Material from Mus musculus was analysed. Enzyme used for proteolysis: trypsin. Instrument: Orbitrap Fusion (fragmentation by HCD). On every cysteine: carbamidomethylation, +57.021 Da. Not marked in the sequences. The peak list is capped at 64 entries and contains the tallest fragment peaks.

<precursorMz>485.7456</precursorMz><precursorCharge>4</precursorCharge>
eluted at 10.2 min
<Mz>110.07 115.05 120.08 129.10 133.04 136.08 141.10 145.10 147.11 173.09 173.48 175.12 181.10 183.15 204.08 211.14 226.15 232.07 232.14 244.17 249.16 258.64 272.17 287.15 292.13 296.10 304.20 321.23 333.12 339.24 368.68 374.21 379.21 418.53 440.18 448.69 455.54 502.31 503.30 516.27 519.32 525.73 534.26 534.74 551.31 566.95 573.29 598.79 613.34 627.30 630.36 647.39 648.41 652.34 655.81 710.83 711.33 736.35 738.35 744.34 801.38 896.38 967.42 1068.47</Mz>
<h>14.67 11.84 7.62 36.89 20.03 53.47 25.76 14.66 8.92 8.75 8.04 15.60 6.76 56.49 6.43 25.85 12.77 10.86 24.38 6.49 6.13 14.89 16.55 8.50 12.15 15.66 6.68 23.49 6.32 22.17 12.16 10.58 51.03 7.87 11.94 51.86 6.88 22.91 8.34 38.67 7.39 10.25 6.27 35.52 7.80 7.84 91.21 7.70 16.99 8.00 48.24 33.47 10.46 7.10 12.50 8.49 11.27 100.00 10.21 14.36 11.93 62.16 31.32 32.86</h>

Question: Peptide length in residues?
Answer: Peptide length = 15 residues.

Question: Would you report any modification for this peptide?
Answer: Yes. On the peptide: a diglycine remnant of ubiquitin on K6.

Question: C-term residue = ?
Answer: Arginine (R)

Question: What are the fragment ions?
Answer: 175.12 y1 +R, 232.14 y2 +G, 379.21 y3 +F, 516.27 y4 +H, 258.64 y4++, 573.29 y5 +G, 287.15 y5++, 736.35 y6 +Y, 368.68 y6++, 896.38 y7 +C, 448.69 y7++, 967.42 y8 +A, 1068.47 y9 +T, 534.74 y9++, 655.81 y10++ +K[GG], 801.38 y12++ +YQ, 226.15 b2 +KP, 339.24 b3 +I, 630.36 b5 +YQ, 440.18 y7-NH3++, 525.73 y9-H2O++, 710.83 y11-H2O++, 321.23 b3-H2O, 613.34 b5-NH3, 145.10 TA-CO internal, 173.09 TA internal, 183.15 PI-CO internal, 204.08 AC-CO internal, 211.14 PI internal, 232.07 AC internal, 292.13 YQ internal, 333.12 TAC internal, 374.21 PIY internal, 534.26 YQK[GG] internal, 110.07 imm H, 120.08 imm F, 133.04 imm C(cam), 136.08 imm Y, 711.33 y11-H2O++ M+1

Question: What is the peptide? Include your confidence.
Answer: KPIYQK[GG]TACYGHFGR
Confidence: confident, 99%

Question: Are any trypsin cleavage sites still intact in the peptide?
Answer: None present.